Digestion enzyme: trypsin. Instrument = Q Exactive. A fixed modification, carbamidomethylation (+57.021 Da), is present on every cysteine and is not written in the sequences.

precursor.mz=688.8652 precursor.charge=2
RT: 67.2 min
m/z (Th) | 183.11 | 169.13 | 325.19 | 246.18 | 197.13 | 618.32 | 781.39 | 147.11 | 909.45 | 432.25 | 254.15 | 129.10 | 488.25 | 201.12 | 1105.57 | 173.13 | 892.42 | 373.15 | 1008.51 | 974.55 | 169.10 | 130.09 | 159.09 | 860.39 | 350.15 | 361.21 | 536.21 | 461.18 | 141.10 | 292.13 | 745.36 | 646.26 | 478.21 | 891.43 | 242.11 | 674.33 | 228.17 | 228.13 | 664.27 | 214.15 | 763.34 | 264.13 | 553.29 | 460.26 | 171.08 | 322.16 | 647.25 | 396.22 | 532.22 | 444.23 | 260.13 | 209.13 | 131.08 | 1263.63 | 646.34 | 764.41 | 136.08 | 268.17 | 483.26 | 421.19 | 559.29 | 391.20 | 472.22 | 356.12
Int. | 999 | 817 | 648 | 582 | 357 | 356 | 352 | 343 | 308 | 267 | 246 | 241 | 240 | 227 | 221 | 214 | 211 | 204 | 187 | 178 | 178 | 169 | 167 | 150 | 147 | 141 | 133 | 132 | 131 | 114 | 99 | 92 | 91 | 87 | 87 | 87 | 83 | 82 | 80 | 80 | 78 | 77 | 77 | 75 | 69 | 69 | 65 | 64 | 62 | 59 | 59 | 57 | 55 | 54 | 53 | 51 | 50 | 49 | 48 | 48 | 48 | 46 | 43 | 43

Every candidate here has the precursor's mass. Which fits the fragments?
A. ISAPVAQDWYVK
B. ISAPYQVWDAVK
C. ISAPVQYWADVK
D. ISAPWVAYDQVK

C = ISAPVQYWADVK.

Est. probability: 99%
Ions assigned:
- y1-18, 129.10
- y1-17, 130.09
- imm Y, 136.08
- AP-28 internal, 141.10
- y1, 147.11
- imm W, 159.09
- AP internal, 169.10
- PV-28 internal, 169.13
- a2, 173.13
- b2-18, 183.11
- PV internal, 197.13
- b2, 201.12
- VQ internal, 228.13
- y2-18, 228.17
- y2, 246.18
- b3-18, 254.15
- QY-28 internal, 264.13
- APV internal, 268.17
- QY internal, 292.13
- YW-28 internal, 322.16
- PVQ internal, 325.19
- YW internal, 350.15
- y3, 361.21
- WAD internal, 373.15
- y6^2, 391.20
- APVQ internal, 396.22
- YWA internal, 421.19
- y4, 432.25
- WADV internal, 472.22
- QYW internal, 478.21
- PVQY internal, 488.25
- YWAD internal, 536.21
- y9^2, 553.29
- y5, 618.32
- PVQYW internal, 674.33
- PVQYWA internal, 745.36
- y6, 781.39
- y7-18, 891.43
- y7-17, 892.42
- y7, 909.45
- y8, 1008.51
- y9, 1105.57
- y11, 1263.63